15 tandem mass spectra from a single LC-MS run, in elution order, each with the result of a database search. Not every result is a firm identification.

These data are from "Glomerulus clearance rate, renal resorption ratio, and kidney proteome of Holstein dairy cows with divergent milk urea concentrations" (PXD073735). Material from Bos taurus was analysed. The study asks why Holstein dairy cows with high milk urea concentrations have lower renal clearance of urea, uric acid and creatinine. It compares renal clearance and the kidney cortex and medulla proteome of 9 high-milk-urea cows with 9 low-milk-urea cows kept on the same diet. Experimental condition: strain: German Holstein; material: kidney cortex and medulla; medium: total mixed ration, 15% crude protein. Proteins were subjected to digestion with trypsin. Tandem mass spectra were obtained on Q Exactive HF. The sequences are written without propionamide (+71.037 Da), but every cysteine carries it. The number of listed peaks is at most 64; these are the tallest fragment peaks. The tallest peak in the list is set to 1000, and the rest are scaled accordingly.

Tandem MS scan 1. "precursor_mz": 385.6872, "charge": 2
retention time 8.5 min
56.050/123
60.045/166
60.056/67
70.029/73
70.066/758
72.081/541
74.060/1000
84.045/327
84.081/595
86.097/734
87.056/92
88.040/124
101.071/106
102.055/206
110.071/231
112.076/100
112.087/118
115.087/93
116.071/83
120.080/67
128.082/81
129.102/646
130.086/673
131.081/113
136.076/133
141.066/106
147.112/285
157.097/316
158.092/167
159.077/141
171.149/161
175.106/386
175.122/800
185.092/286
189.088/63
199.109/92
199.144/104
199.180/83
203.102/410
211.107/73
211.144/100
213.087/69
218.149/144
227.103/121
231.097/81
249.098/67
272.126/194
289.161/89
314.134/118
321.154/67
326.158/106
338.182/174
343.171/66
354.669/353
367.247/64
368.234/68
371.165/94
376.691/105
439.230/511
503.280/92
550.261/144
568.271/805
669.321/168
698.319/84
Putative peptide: not identified

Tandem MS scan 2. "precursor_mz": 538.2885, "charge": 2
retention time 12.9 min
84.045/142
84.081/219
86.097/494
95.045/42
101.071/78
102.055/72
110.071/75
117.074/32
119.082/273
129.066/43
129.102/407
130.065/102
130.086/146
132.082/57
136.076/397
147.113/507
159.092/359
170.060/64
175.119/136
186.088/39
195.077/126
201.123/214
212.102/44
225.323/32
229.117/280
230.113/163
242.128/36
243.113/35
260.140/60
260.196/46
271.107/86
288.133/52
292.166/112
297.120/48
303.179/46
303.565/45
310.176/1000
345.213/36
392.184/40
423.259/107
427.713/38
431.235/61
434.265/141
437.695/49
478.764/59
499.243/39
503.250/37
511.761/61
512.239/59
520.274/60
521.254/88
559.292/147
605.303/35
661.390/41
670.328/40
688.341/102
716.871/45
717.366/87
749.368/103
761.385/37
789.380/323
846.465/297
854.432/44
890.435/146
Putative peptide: TQGQQVSSLK - moderate, 65%
Annotation: 147.113 -> y1, 260.196 -> y2, 434.265 -> y4, 661.390 -> y6, 846.465 -> y8, 230.113 -> b2, 129.102 -> y1-H2O, 130.086 -> y1-NH3, 478.764 -> y9-H2O++, 212.102 -> b2-H2O, 84.045 -> imm. Q-NH3, 84.081 -> imm. K-NH3, 86.097 -> imm. L/I, 101.071 -> imm. Q

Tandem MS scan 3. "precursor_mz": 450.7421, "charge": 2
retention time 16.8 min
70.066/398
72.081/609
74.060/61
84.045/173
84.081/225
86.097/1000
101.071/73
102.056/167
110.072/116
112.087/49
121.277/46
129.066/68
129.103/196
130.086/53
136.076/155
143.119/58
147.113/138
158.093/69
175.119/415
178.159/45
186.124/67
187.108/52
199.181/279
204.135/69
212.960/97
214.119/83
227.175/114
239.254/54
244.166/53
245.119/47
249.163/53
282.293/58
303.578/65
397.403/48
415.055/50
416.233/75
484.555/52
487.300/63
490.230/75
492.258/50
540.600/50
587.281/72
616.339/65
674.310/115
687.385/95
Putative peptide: LLSPNNDK - moderate, 70%
Annotation: 147.113 -> y1, 490.230 -> y4, 587.281 -> y5, 674.310 -> y6, 227.175 -> b2, 129.103 -> y1-H2O, 130.086 -> y1-NH3, 199.181 -> a2, 70.066 -> imm. P, 84.081 -> imm. K-NH3, 86.097 -> imm. L/I

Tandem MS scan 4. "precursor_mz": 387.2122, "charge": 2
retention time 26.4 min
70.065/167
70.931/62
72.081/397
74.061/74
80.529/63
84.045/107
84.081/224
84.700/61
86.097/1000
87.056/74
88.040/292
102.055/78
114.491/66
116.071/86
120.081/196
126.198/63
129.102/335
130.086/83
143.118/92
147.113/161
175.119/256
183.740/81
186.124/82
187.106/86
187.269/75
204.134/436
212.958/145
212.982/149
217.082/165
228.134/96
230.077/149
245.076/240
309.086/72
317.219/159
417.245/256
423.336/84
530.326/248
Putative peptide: none found

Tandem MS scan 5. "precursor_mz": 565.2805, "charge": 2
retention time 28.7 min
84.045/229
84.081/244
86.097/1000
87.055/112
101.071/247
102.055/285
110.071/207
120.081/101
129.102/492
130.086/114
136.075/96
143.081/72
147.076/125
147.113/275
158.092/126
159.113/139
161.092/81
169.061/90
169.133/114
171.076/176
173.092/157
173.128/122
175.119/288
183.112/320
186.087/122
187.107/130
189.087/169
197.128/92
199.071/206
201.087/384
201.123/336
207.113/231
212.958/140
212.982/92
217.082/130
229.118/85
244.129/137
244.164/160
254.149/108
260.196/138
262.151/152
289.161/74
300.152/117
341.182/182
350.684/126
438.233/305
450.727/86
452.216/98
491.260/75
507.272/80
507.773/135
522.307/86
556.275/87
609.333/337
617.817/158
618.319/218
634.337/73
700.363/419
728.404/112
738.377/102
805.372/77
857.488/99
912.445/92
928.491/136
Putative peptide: EVYEYWIK - moderate, 80%
Annotation: 147.113 -> y1, 260.196 -> y2, 609.333 -> y4, 738.377 -> y5, 229.118 -> b2, 129.102 -> y1-H2O, 130.086 -> y1-NH3, 102.055 -> a1, 201.123 -> a2, 556.275 -> p-H2O++, 84.045 -> imm. E-H2O, 84.081 -> imm. K-NH3, 86.097 -> imm. L/I, 136.075 -> imm. Y

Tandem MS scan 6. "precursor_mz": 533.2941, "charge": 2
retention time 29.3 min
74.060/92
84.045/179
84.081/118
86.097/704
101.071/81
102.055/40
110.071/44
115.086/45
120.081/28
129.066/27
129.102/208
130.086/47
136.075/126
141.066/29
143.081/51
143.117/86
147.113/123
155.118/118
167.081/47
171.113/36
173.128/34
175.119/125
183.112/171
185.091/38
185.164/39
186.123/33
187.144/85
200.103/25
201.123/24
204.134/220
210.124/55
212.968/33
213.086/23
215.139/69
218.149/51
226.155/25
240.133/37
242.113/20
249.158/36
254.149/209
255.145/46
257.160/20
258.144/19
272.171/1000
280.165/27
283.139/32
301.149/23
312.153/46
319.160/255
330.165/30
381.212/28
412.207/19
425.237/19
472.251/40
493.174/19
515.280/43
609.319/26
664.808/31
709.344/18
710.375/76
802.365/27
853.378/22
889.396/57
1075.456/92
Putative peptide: unknown

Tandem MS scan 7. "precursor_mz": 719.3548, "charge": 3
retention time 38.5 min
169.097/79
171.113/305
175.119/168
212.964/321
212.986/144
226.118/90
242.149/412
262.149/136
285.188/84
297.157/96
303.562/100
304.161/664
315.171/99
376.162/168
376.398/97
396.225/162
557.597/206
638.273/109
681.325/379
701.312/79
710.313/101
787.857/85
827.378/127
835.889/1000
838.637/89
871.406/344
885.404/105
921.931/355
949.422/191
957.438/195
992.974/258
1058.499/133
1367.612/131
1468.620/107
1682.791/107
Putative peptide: not identified

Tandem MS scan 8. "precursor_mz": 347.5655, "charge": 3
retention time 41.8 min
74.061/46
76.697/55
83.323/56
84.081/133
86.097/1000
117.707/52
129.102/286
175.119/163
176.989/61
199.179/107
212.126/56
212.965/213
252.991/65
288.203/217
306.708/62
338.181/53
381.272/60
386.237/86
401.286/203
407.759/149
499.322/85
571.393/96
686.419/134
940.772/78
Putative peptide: LIKDGLIIR - very strong, 98%
Calculated mass: 1039.6754 Da | Bond coverage: 6 of 8 | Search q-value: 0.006 | Protein: Large ribosomal subunit protein eL19 (RPL19, Q3T0W9) | Residues whose order the peaks leave open: G5-L6
Annotation: 175.119 -> y1, 288.203 -> y2, 401.286 -> y3, 571.393 -> y5, 686.419 -> y6, 407.759 -> y7++, 199.179 -> a2, 84.081 -> imm. K-NH3, 86.097 -> imm. L/I

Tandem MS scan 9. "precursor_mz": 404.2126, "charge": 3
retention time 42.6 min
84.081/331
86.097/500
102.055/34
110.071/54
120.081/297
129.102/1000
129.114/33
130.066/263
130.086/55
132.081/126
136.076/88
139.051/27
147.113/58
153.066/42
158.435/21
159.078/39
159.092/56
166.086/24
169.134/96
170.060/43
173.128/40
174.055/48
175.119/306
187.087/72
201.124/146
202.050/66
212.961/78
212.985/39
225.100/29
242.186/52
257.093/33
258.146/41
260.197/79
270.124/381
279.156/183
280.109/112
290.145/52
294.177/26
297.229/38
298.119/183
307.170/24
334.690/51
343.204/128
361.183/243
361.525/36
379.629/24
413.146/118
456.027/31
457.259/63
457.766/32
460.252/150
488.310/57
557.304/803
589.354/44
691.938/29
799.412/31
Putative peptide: no peptide assigned

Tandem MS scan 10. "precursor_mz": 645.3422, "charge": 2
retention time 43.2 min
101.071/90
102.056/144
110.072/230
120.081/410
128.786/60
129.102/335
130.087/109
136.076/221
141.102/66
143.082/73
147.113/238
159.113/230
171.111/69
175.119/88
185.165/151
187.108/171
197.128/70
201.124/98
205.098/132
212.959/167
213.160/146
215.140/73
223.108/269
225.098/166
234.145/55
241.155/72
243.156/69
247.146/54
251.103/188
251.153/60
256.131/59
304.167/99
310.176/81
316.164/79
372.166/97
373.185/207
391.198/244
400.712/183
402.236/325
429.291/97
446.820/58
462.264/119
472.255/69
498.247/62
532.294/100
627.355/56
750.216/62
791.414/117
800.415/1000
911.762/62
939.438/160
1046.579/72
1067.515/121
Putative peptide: SVFGVPATEPASK - strong, 90%
Calculated mass: 1288.6663 Da | Bond coverage: 6 of 12 | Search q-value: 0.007 | Protein: E3 SUMO-protein ligase RanBP2 (RANBP2, A0A3Q1LLS4) | Residues whose order the peaks leave open: S1-V2, F3-G4, P6-E9, P10-A11
Annotation: 147.113 -> y1, 234.145 -> y2, 402.236 -> y4, 800.415 -> y8, 400.712 -> y8++, 187.108 -> b2, 391.198 -> b4, 129.102 -> y1-H2O, 130.087 -> y1-NH3, 316.164 -> b3-H2O, 373.185 -> b4-H2O, 472.255 -> b5-H2O, 159.113 -> a2, 197.128 -> int VP, 205.098 -> int FG, 247.146 -> int VF, 256.131 -> int PAS, 304.167 -> int VFG, 102.056 -> imm. E, 120.081 -> imm. F

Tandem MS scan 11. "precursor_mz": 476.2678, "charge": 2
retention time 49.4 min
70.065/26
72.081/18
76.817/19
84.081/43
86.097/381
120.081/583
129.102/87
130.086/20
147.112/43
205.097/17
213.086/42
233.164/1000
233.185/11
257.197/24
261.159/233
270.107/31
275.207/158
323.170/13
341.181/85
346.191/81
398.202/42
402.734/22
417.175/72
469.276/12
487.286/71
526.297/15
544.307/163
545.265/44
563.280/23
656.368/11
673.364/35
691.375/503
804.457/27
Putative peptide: unassigned

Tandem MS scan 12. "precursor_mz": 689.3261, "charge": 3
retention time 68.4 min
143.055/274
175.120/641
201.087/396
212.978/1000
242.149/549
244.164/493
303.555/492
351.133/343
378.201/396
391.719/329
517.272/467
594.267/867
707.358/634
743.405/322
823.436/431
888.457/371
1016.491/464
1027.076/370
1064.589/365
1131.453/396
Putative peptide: no reliable match

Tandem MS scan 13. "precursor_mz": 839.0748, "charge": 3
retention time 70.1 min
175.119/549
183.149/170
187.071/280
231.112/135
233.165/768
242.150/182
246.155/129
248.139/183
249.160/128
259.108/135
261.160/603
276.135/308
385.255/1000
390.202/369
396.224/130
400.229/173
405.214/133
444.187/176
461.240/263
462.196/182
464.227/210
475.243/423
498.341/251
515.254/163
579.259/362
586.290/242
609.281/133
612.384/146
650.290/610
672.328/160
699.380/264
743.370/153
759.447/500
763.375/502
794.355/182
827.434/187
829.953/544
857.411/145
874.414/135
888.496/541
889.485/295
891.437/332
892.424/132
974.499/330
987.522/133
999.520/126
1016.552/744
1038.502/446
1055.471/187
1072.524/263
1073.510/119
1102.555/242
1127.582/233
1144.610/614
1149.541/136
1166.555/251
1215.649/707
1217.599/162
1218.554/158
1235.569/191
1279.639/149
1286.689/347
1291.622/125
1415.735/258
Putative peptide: none found
Seems to contain ions of: FLEAAQQEFNLPIR (2+), giving 175.119 -> y1, 261.160 -> b2, 385.255 -> y3, 390.202 -> b3, 461.240 -> b4, 498.341 -> y4, 612.384 -> y5, 759.447 -> y6, 888.496 -> y7, 1016.552 -> y8, 1144.610 -> y9, 1215.649 -> y10, 1286.689 -> y11, 1415.735 -> y12

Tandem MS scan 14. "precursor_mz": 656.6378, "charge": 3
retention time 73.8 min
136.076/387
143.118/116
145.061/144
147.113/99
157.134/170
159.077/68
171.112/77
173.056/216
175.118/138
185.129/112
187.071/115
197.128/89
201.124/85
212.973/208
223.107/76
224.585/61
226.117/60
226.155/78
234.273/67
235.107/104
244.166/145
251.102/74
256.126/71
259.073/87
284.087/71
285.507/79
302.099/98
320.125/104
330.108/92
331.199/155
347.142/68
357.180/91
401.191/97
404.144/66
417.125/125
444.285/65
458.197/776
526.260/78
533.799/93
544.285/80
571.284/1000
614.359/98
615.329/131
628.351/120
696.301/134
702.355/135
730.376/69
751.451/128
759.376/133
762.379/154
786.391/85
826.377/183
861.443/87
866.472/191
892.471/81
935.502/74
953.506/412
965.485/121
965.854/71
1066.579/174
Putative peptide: no reliable match

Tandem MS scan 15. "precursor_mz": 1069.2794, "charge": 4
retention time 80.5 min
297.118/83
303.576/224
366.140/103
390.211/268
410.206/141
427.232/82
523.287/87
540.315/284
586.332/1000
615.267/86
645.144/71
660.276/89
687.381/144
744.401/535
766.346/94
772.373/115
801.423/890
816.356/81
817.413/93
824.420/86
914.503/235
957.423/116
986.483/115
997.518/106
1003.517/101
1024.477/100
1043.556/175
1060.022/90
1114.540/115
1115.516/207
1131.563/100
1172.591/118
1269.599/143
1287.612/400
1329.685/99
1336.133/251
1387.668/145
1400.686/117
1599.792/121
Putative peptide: no peptide assigned